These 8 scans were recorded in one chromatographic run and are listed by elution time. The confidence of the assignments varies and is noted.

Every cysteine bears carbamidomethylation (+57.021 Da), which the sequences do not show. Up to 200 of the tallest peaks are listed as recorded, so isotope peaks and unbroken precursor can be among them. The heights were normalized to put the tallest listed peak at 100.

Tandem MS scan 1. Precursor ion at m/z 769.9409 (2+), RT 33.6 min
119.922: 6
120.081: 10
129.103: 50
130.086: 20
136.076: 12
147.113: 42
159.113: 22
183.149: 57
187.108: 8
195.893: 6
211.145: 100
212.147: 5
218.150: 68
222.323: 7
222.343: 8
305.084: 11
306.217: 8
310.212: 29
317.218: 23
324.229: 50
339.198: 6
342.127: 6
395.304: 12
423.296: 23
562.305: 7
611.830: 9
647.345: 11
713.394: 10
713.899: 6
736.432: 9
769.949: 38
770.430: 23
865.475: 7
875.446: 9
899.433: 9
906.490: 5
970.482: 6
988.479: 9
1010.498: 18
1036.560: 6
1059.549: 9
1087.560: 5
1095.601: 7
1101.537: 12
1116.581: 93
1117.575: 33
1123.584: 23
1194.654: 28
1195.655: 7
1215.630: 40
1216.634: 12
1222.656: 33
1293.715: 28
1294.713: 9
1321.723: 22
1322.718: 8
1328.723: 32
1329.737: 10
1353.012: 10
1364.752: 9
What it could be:
1. LPLVGGHEGAGIVVAK plus a sodium ion in place of a proton (+21.982 Da), site not determined (highly likely)
Species: Sordaria macrospora
Measured neutral mass: 1537.867 Da
What each peak is:
211.145: b2
1116.581: y12
218.150: y2
183.149: a2
129.103: y1-H2O
324.229: b3
147.113: y1
1215.630: y13
1222.656: b13
1117.575: y12+i
1328.723: y14
310.212: int PLV
1194.654: a13
317.218: y3
1123.584: b12
423.296: b4
1321.723: b14
130.086: y1-NH3
1010.498: b11
1216.634: y13+i
395.304: a4
1329.737: y14+i
713.394: y15²⁺
611.830: b13²⁺
1059.549: y11
306.217: b3-H2O
1322.718: b14+i
562.305: b12²⁺
1195.655: a13+i
865.475: y9
713.899: y15²⁺+i
212.147: b2+i

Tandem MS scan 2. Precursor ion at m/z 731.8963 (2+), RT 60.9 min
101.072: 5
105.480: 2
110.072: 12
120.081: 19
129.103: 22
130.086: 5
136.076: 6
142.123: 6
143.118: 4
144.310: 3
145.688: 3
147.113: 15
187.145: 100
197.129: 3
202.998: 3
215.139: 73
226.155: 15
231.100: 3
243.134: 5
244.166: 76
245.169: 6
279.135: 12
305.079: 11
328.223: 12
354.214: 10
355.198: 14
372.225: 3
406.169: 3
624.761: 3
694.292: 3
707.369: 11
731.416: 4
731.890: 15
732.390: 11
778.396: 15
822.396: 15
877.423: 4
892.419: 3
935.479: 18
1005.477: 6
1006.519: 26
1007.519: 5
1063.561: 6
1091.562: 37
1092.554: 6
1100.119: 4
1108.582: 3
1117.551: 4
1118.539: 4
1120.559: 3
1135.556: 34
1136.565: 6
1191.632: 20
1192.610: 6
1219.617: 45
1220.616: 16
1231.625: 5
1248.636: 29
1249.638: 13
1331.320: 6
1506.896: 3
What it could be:
1. TLLEAIDAIEQPK plus a sodium ion in place of a proton (+21.982 Da), site not determined (highly likely)
Species: Sordaria macrospora
Measured neutral mass: 1461.778 Da
What each peak is:
187.145: a2
244.166: y2
215.139: b2
1219.617: b11
1091.562: b10
1135.556: y10
1248.636: y11
1006.519: y9
129.103: y1-H2O
935.479: y8
1220.616: b11+i
226.155: y2-H2O
731.890: p²⁺
147.113: y1
822.396: y7
355.198: y3-NH3
1249.638: y11+i
328.223: b3
707.369: y6
732.390: p²⁺+i
354.214: y3-H2O
1136.565: y10+i
245.169: y2+i
1063.561: a10
243.134: int LE
1231.625: y11-NH3
130.086: y1-NH3
101.072: immonium Q
1007.519: y9+i
1118.539: y10-NH3
1117.551: y10-H2O
197.129: b2-H2O
372.225: y3

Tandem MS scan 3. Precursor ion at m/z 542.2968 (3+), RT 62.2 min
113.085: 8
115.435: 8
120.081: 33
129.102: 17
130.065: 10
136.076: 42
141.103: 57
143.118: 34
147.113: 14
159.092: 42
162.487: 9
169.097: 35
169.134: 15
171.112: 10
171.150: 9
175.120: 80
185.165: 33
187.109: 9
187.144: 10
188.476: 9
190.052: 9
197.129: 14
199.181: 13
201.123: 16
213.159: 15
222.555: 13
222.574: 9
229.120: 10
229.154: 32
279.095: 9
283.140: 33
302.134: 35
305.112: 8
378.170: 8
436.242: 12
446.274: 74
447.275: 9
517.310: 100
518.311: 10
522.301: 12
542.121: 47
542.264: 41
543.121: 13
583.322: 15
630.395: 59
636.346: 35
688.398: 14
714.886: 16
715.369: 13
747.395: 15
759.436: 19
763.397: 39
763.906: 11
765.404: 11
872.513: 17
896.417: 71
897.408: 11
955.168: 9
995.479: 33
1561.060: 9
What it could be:
1. VPANLTVYDIAGLTR with a sodium ion in place of a proton (+21.982 Da) (unlocalised) (about even)
Measured neutral mass: 1623.869 Da
What each peak is:
517.310: y5
175.120: y1
446.274: y4
630.395: y6
136.076: immonium Y
763.397: y14²⁺
283.140: int PAN
995.479: b9
714.886: y13²⁺
169.134: a2
197.129: b2
763.906: y14²⁺+i
518.311: y5+i
447.275: y4+i

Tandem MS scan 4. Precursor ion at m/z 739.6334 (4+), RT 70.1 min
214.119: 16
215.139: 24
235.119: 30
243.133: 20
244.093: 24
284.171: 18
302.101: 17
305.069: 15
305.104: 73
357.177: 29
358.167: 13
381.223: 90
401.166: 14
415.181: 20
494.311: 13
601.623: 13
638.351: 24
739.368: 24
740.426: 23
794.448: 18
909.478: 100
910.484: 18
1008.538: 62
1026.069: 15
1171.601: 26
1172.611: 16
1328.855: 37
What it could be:
1. LENVTVLGDDVTIGDEIYVN(+0.98)GGSVLPHK as its M+1 isotope (highly likely)
Molecular formula: C130H208N32O46
Species: Sordaria macrospora
Measured neutral mass: 2954.504 Da (M+1 peak)
What each peak is:
909.478: y9
381.223: y3
1008.538: y10
235.119: int PH
357.177: b3
1171.601: y11
638.351: b6-H2O
215.139: a2
244.093: int EN
415.181: int IGDE
243.133: b2
910.484: y9+i
284.171: y2
794.448: y8
1172.611: y11+i
214.119: int NV
401.166: int LGDD
494.311: y4

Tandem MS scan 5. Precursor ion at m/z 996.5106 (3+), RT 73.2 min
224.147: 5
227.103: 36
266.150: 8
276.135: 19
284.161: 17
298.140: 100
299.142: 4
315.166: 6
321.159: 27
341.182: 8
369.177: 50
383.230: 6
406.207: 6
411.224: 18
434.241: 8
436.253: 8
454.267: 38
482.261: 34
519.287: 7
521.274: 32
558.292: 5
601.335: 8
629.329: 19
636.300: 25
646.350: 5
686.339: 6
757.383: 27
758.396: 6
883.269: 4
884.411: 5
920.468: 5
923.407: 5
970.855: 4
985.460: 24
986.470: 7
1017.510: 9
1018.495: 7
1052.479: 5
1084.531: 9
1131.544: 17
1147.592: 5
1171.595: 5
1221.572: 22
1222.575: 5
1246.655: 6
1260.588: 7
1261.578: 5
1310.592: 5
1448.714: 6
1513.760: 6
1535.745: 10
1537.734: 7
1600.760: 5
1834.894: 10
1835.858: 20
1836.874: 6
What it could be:
1. APEALFQPSVLGLESGGIHVTTFNS(+27.99)IM(+15.99)K (less likely)
Measured neutral mass: 2986.510 Da
What each peak is:
298.140: b3
369.177: b4
454.267: a5
227.103: int PE
482.261: b5
757.383: b7
636.300: y5
985.460: y8
1221.572: y10
276.135: y2-H2O
629.329: b6
411.224: int PEAL
284.161: int PSV
1834.894: y17
1535.745: y14
1084.531: y9
341.182: a4
601.335: a6
266.150: int PSV-H2O
986.470: y8+i
315.166: int SGGI
1448.714: y13
884.411: y7
1222.575: y10+i
1171.595: y22-NH3²⁺
558.292: int PEALF
299.142: b3+i

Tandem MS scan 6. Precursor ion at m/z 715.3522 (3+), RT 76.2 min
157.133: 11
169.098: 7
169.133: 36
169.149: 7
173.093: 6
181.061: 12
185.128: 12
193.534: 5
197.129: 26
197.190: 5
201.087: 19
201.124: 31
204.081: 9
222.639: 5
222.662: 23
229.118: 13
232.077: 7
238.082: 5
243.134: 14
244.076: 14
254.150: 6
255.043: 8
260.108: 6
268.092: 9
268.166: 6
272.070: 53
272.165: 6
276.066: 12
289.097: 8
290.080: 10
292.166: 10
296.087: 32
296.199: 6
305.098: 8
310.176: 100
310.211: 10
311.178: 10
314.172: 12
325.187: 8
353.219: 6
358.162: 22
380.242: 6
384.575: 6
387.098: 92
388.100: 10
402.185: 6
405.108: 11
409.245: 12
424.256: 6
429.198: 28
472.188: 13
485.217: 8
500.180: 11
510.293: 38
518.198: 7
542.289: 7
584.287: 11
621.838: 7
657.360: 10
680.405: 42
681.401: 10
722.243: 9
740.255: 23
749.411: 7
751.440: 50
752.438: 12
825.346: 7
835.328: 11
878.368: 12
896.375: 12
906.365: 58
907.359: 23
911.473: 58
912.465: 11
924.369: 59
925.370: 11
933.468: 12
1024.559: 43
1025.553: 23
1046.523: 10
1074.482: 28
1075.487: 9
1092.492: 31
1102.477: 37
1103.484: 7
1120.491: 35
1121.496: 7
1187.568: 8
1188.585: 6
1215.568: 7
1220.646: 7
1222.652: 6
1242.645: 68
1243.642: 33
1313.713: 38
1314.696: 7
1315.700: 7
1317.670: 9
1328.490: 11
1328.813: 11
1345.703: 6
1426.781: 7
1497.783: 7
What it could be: none found
Measured neutral mass: 2143.035 Da

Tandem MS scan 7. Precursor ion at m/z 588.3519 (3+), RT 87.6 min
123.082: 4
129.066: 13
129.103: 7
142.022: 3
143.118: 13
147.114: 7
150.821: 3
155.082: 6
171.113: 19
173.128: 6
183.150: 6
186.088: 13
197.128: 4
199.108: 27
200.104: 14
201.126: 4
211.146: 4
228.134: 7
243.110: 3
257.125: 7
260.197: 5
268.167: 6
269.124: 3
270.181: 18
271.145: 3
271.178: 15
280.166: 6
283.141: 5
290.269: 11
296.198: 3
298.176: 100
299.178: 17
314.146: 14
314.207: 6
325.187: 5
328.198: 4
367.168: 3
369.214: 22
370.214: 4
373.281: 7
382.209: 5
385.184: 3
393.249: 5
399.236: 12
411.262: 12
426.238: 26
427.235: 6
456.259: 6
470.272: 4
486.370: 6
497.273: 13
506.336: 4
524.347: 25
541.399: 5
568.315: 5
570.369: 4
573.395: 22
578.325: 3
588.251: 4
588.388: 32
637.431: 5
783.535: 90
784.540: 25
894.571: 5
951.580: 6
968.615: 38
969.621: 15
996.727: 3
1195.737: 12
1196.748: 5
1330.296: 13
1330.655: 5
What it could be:
1. (+27.99)-AVVAGAAGGIGQPLSLLLK (highly likely)
Molecular formula: C80H139N21O23
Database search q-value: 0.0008
Species: Sordaria macrospora
Measured neutral mass: 1762.034 Da
What each peak is:
298.176: b3
783.535: y7
968.615: y9
199.108: b2
426.238: b5
524.347: int PLSLL
784.540: y7+i
573.395: y5
369.214: b4
171.113: a2
270.181: a3
299.178: b3+i
969.621: y9+i
200.104: int AGA
497.273: b6
129.066: int AG
186.088: int GQ
411.262: int PLSL
1195.737: y12
129.103: y1-H2O
228.134: int VAG
373.281: y3
147.114: y1
257.125: int GAAG
314.207: int LSL
183.150: int PL-CO
280.166: b3-H2O
486.370: y4
951.580: y9-NH3
260.197: y2
283.141: int GQP
1196.748: y12+i
568.315: b7
894.571: y8-NH3
637.431: int PLSLLL
211.146: int PL
370.214: b4+i
296.198: int LSL-H2O

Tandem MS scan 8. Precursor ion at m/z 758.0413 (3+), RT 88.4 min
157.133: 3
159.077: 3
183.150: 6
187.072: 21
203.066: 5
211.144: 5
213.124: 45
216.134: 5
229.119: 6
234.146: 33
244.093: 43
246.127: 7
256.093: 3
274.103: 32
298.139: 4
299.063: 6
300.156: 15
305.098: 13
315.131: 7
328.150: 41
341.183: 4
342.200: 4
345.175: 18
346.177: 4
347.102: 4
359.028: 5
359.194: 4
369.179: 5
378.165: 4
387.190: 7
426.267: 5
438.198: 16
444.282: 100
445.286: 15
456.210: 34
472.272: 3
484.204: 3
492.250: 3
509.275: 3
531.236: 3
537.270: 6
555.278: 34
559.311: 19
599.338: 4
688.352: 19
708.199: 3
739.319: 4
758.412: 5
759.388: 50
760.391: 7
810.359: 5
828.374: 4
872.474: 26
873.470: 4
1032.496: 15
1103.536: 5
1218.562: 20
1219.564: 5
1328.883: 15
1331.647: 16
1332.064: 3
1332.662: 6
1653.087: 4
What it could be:
1. (+27.99)-IADQVSDAILDACLAEDPLSK (highly likely)
Molecular formula: C96H158N24O37S
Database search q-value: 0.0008
Species: Sordaria macrospora
Measured neutral mass: 2271.102 Da
What each peak is:
444.282: y4
213.124: b2
244.093: int DQ
328.150: b3
555.278: b5
456.210: b4
234.146: y2
274.103: int SDA
872.474: y8
187.072: int AD
1218.562: y11
688.352: y6
559.311: y5
1331.647: y12
438.198: b4-H2O
300.156: a3
1032.496: y9
445.286: y4+i
387.190: int SDAI
315.131: int ADQ
229.119: int LD
183.150: int PL-CO
537.270: b5-H2O
203.066: int SD
1103.536: y10
810.359: b8-H2O
216.134: y2-H2O
1219.564: y11+i
426.267: y4-H2O
211.144: int PL
739.319: b7-H2O
347.102: int DAC
873.470: y8+i
828.374: b8
159.077: int AD-CO
256.093: int SDA-H2O

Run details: Sample from Sordaria macrospora. The sample: genotype: wild type; medium: SWG medium. Cleavage enzyme: trypsin. Setup: Q Exactive HF, HCD.